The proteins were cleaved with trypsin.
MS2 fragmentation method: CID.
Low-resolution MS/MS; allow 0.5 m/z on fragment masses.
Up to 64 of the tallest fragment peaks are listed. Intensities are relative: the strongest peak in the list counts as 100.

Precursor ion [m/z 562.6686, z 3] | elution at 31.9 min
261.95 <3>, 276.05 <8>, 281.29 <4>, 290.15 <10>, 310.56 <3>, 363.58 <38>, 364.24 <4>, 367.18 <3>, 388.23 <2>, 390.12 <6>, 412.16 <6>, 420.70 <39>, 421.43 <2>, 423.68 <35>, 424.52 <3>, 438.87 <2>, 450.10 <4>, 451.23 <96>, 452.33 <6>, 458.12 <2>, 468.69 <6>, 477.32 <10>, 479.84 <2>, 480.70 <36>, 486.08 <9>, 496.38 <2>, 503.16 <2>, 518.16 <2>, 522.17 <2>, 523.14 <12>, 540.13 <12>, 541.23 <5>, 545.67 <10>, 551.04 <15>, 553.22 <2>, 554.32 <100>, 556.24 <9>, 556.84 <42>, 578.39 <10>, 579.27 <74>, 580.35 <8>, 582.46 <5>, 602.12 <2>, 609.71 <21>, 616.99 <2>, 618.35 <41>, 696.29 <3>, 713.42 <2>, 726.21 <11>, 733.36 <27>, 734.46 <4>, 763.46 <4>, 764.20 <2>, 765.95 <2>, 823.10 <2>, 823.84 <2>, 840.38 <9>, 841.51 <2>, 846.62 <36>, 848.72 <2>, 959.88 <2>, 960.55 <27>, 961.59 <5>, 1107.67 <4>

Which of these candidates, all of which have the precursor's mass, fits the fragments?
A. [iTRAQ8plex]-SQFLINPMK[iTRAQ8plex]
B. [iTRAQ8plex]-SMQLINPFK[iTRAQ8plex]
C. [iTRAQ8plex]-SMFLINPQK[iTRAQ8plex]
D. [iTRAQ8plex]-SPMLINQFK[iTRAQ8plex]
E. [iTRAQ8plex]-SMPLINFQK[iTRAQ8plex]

Chosen: E ([iTRAQ8plex]-SMPLINFQK[iTRAQ8plex]). b and y ions that find a matching peak: 2 for A, 5 for B, 7 for C, 9 for D and 14 for E.

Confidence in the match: 0.99
Fragment ions: 290.15 y2²⁺ | 363.58 y3²⁺ | 367.18 b4²⁺ | 420.70 y4²⁺ | 423.68 b5²⁺ | 451.23 y1 | 452.33 y1+i | 477.32 y5²⁺ | 480.70 b6²⁺ | 523.14 b2 | 545.67 b7-H2O²⁺ or b7-NH3²⁺ | 554.32 b7²⁺ | 556.84 p-H2O³⁺ | 579.27 y2 | 580.35 y2+i | 582.46 y7²⁺ | 609.71 b8-H2O²⁺ or b8-NH3²⁺ | 618.35 b8²⁺ | 726.21 y3 | 733.36 b4 | 734.46 b4+i | 840.38 y4 | 841.51 y4+i | 960.55 b6 | 961.59 b6+i | 1107.67 b7